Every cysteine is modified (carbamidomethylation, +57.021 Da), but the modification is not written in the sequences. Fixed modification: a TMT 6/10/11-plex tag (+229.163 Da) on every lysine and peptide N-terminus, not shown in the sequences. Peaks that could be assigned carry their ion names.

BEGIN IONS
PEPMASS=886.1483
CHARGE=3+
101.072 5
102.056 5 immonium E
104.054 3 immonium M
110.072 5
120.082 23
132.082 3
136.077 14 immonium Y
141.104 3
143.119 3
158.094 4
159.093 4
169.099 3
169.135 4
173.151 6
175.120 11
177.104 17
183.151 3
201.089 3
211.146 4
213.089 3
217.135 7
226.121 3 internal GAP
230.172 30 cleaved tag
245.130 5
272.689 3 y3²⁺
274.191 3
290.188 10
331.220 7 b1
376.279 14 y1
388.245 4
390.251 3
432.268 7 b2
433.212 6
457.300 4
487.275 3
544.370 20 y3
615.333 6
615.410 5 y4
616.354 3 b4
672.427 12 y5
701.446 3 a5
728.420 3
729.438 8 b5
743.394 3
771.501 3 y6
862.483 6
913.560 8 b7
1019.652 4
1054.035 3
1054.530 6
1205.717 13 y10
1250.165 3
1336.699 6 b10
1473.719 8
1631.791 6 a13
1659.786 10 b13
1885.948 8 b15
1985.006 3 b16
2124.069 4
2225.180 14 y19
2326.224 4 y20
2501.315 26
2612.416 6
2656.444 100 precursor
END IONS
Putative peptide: TTPSIIAYMEDGEILVGAPAK and a sodium ion in place of a proton (+21.982 Da), position not fixed by the fragments
Match confidence: 0.90
Source protein: Chaperone protein DnaK (dnaK, Q0K757)
Location: 35-55
Organism: Cupriavidus necator

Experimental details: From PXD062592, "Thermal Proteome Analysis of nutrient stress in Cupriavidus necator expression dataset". The sample derives from Cupriavidus necator H16. Conditions of this sample: strain: H16; material: cells. The digesting enzyme was trypsin. Acquisition instrument: Q Exactive. Peaks come from MaxQuant's processed lists, in which most multiply charged fragments are given as 1+.